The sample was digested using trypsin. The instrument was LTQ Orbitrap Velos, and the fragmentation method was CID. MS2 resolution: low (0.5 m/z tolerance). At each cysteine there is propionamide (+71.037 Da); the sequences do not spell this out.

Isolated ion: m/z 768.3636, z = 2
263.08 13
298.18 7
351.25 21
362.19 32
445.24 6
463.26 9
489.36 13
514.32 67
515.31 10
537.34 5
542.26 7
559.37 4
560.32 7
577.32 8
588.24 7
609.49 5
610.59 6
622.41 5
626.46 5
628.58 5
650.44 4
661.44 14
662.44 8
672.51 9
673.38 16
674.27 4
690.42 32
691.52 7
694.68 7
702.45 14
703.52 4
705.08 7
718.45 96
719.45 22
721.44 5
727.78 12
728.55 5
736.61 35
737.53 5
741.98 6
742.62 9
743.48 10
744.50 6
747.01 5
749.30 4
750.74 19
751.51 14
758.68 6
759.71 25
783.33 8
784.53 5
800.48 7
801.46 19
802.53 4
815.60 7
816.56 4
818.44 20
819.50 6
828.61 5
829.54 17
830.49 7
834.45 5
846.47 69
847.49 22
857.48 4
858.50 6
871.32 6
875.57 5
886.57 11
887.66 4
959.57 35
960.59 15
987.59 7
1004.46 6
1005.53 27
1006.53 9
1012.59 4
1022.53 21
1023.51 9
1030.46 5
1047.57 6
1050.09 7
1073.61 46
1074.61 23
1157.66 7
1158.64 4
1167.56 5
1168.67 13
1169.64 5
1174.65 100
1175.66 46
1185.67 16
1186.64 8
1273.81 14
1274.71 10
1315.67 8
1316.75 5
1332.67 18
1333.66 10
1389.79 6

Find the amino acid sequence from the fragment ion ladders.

Precursor m/z 768.3636 at 2+ works out to 1534.713 Da neutral mass.

With water plus a proton (19.018) as the starting point, the y ladder from the C-terminus reads:
y? 351.25: +332.23 = an unresolved gap
y? 514.32: +163.07 = Y
y? 661.44: +147.12 = F
y? 718.45: +57.01 = G
y? 846.47: +128.02 = K/Q
y? 959.57: +113.10 = L/I
y? 1073.61: +114.04 = N
y? 1174.65: +101.04 = T
y? 1273.81: +99.16 = V
From the end of the y ladder to the whole peptide (MH+): 261.91 = a gap that could be D + F, or D + M(+15.99), or M + M, or V + Y

Stepping through the b ions from the N-terminus, beginning from a proton (1.007):
b2 263.08: +262.07 = a gap that could be D + F, or D + M(+15.99), or M + M, or V + Y
b3 362.19: +99.11 = V
b4 463.26: +101.07 = T
b5 577.32: +114.06 = N
b6 690.42: +113.10 = L/I
b7 818.44: +128.02 = K/Q
b8 875.57: +57.13 = G
b9 1022.53: +146.96 = F
b10 1185.67: +163.14 = Y
b11 1332.67: +147.00 = F
b12 1389.79: +57.12 = G
The whole peptide (MH+ - H2O) lies 127.92 above the last b ion, matching K/Q

From these steps alone: [262.07 Da]VTNL(K/Q)GFYFG(K/Q). Any L could be I.

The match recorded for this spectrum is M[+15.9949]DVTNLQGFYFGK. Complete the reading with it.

M[+15.9949]D weighs 262.062, for the gap of 262.07.
Calculated mass 1534.713 Da; observed 1534.713 Da.

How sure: almost certain, 99%
Peak annotations: b2 at 263.08 | y3 at 351.25 | b3 at 362.19 | b4-18 at 445.24 | b4 at 463.26 | y4 at 514.32 | y4 isotope at 515.31 | y9^2 at 537.34 | b5-18 at 559.37 | b5-17 at 560.32 | b5 at 577.32 | y5 at 661.44 | b6-17 at 673.38 | b6-17 isotope at 674.27 | b6 at 690.42 | b6 isotope at 691.52 | y6 at 718.45 | y6 isotope at 719.45 | parent-18^2 at 759.71 | b7-18 at 800.48 | b7-17 at 801.46 | b7-17 isotope at 802.53 | b7 at 818.44 | b7 isotope at 819.50 | y7-17 at 829.54 | y7-17 isotope at 830.49 | y7 at 846.47 | y7 isotope at 847.49 | b8-18 at 857.48 | b8-17 at 858.50 | b8 at 875.57 | y8 at 959.57 | y8 isotope at 960.59 | b9-18 at 1004.46 | b9-17 at 1005.53 | b9-17 isotope at 1006.53 | b9 at 1022.53 | b9 isotope at 1023.51 | y9 at 1073.61 | y9 isotope at 1074.61 | b10-18 at 1167.56 | y10 at 1174.65 | y10 isotope at 1175.66 | b10 at 1185.67 | b10 isotope at 1186.64 | y11 at 1273.81 | y11 isotope at 1274.71 | b11-17 at 1315.67 | b11-17 isotope at 1316.75 | b11 at 1332.67 | b11 isotope at 1333.66 | b12 at 1389.79